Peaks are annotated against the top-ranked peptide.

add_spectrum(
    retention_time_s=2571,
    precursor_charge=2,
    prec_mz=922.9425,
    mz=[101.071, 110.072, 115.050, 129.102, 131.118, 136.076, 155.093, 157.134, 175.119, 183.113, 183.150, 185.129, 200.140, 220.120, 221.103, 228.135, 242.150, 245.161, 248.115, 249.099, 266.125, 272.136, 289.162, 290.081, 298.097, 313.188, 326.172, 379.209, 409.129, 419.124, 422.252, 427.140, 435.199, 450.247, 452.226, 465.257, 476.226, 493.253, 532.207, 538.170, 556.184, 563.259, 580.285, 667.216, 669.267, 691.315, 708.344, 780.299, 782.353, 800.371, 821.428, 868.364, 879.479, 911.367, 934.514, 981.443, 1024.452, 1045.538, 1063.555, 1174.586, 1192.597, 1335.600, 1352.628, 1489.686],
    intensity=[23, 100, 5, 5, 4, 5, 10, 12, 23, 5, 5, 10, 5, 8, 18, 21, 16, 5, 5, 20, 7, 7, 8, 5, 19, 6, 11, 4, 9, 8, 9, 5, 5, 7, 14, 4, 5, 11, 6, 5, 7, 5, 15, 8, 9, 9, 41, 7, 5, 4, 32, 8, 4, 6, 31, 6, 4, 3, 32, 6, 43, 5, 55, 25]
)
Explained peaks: 175.119 [y(1)], 289.162 [y(2)], 452.226 [y(3)], 580.285 [y(4)], 708.344 [y(5)], 821.428 [y(6)], 934.514 [y(7)], 1063.555 [y(8)], 1192.597 [y(9)], 1352.628 [y(10)], 1489.686 [y(11)], 115.050 [b(1)], 228.135 [b(2)], 493.253 [b(4)], 911.367 [b(7)], 1024.452 [b(8)], 272.136 [y(2)-17], 435.199 [y(3)-17], 563.259 [y(4)-17], 691.315 [y(5)-17], 1045.538 [y(8)-18], 1174.586 [y(9)-18], 1335.600 [y(10)-17], 800.371 [y(12)-18^2+], 476.226 [b(4)-17], 200.140 [a(2)], 465.257 [a(4)], 242.150 [internal LQ], 266.125 [internal QH], 290.081 [internal C[+57.0215]E], 298.097 [internal HC[+57.0215]], 379.209 [internal LQH], 409.129 [internal HC[+57.0215]E-18], 419.124 [internal C[+57.0215]EE], 427.140 [internal HC[+57.0215]E], 532.207 [internal C[+57.0215]EEL], 556.184 [internal HC[+57.0215]EE], 101.071 [imm Q], 110.072 [imm H], 136.076 [imm Y]
Peptide call: [+43.0058]-ALQHC[+57.0215]EELIQQYNR
P(correct): 99%
Theoretical neutral mass: 1843.8635 Da
Share of listed intensity explained: 77%
From protein: Wings apart-like protein homolog (WAPL, Q7Z5K2)
Protein's organism: Homo sapiens
Observed mass: 1843.870 Da
Order not shown by the fragments: none

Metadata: The sample comes from Homo sapiens. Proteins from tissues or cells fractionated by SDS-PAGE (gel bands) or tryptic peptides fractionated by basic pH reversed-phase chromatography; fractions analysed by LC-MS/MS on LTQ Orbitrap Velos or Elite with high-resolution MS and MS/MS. Experimental condition: clinical group: histologically normal; time: adult; material: CD4+ T cells; extract: basic reversed-phase peptide fractionation; method: basic reversed-phase fractionation, LTQ Orbitrap Velos; fraction: 02. Proteins were proteolysed with trypsin. MS2 fragmentation method: HCD.